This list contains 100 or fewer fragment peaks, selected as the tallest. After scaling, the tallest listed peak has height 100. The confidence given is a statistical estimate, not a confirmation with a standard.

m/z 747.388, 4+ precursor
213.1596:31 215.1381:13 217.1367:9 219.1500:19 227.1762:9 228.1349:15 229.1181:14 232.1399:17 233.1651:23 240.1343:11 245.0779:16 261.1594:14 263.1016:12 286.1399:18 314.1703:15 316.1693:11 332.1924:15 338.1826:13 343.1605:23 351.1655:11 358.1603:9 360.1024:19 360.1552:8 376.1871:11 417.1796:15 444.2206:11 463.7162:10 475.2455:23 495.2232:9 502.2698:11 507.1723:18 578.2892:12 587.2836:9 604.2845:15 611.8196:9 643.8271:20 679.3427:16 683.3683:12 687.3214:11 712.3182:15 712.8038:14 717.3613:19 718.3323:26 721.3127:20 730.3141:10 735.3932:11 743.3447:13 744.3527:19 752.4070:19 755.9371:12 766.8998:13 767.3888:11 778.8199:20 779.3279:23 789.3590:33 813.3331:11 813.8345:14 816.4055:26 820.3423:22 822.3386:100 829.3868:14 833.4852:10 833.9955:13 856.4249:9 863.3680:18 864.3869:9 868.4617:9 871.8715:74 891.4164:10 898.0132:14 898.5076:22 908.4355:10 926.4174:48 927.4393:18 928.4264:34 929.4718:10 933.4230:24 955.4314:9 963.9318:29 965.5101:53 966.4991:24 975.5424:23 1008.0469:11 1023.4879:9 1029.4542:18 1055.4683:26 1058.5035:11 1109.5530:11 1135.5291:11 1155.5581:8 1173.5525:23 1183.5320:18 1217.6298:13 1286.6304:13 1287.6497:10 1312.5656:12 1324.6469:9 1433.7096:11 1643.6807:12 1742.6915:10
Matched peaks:
332.19 y4
578.29 y6 +M(+15.99)V
679.34 y7 +T
816.41 y8 +H
929.47 y9 +I
1173.55 y11 +DE
587.28 y11(2+)
1286.63 y12 +I
643.83 y12(2+)
1433.71 y13 +F
717.36 y13(2+)
766.90 y14(2+) +V
966.50 y18(2+)
683.37 b7
752.41 y8-CH4SO
1109.55 y11-CH4SO
1155.56 y11-H2O
1324.65 b13-NH3
Possible peptides: {"AVLNDVAKDEGQTIVFIDEIHTM(+15.99)VGAGK": 0.90}
Formula: C130H212N34O44S | Share of listed intensity explained: 16% | Bond coverage: 11 of 27 | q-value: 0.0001 | Protein match: Chaperone protein ClpB (clpB, Q1LLY8) | Protein positions: 260-287 | Measured neutral mass: 2985.523 Da
Looks chimeric with: AEIFDEDIMAIVSDEEQEHANEHYR, 4+, precursor 748.33. Ions: b3 314.17, y2 338.18, y4 604.28, y6 789.36, y7 926.42, b8 933.42, y8 1055.47, y10 1312.57

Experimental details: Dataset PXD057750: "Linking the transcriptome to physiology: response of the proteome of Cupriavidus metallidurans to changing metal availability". Derived from Cupriavidus metallidurans CH34. Recorded for this sample: medium: Tris-buffered mineral salt medium with sodium gluconate. Protease: trypsin. The instrument in this experiment was Orbitrap Exploris 480; ions were fragmented by HCD.